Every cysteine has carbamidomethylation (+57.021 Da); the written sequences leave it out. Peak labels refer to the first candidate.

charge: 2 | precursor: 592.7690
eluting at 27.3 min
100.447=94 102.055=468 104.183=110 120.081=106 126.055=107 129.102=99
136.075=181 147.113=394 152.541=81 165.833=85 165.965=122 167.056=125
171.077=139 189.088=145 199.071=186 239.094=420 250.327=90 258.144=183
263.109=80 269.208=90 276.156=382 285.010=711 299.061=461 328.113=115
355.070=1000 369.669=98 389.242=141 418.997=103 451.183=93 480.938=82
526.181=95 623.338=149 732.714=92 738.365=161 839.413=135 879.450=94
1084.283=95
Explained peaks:
m/z 147.11: y1
m/z 276.16: y2
m/z 389.24: y3
m/z 623.34: y5
m/z 738.37: y6
m/z 839.41: y7
m/z 129.10: y1-H2O
m/z 258.14: y2-H2O
m/z 199.07: b2-H2O
m/z 328.11: b3-H2O
m/z 102.06: a1
m/z 189.09: a2
m/z 451.18: int(TDAY)
m/z 136.08: imm(Y)
Call: ESETDAYIEK - confident, 99%
Chemical formula: C50H77N11O22 | Calculated monoisotopic mass: 1183.5245 Da | Error: -0.9 ppm | Intensity explained: 39% | Cleavages seen: 6 of 9 | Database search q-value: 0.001 | Neutral mass: 1183.523 Da

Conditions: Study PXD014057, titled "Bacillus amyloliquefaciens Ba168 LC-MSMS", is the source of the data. Derived from Bacillus amyloliquefaciens. Sample conditions: strain: Ba168 (CGMCC 6462); material: culture supernatant proteins; medium: inorganic nitrogen medium (glucose, ammonium sulfate); time: 72 h; extract: ammonium sulfate precipitate, tryptic digest. The enzyme used for digestion was trypsin. Mass spectrometer: Q Exactive.